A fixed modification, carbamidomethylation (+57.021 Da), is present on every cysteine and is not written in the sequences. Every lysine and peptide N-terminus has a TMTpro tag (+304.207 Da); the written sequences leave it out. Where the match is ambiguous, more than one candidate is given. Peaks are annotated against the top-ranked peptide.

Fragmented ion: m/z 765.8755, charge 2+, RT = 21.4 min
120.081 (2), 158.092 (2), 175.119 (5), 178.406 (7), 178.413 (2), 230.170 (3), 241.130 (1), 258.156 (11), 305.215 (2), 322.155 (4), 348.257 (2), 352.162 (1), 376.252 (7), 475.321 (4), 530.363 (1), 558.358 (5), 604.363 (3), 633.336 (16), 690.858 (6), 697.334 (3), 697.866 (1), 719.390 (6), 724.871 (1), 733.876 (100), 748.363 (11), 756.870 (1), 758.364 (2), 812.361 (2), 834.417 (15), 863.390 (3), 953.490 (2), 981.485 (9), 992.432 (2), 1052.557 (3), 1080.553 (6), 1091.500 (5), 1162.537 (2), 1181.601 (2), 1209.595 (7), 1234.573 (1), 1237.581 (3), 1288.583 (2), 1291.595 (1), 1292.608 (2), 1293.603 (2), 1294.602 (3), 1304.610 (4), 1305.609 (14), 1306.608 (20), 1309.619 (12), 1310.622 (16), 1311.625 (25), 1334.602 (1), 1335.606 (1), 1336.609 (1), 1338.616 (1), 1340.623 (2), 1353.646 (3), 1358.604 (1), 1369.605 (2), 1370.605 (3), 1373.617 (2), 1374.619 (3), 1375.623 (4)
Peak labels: 120.081 (F immonium); 158.092 (y1-NH3); 175.119 (y1); 258.156 (y2-CH4SO); 305.215 (whole tag); 322.155 (y2); 348.257 (a1); 376.252 (b1); 475.321 (b2); 604.363 (b3); 633.336 (y5-CH4SO); 697.334 (y5); 719.390 (b4); 733.876 (p-CH4SO++); 748.363 (y6-CH4SO); 756.870 (p-H2O++); 812.361 (y6); 834.417 (b5); 863.390 (y7-CH4SO); 953.490 (a6); 981.485 (b6); 992.432 (y8-CH4SO); 1052.557 (a7); 1080.553 (b7); 1091.500 (y9-CH4SO); 1181.601 (a8); 1209.595 (b8); 1338.616 (b9-H2O)
Top candidate: AVEDDFVEM[Oxidation]R
Assignment confidence: high, 99%
Alternatives: none
Modifications: oxidation on M9; Formula: C59[13C]7H104N14[15N]2O23S; Precursor mass error: +0.5 ppm; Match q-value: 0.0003; Observed mass: 1529.736 Da; Residues the ladder does not order: none

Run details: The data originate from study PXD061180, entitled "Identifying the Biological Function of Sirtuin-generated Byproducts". Source species: Homo sapiens. Recorded for this sample: strain: HCT116; material: cell lysate; extract: soluble fraction after 48-58 °C heat gradient; multiplexed treatments: water control, O-acetyl-ADP-ribose, ADP-ribose, nicotinamide, NAD, AMP (1 mM each). Enzyme used for proteolysis: trypsin. Run on Orbitrap Fusion Lumos, fragmented with HCD.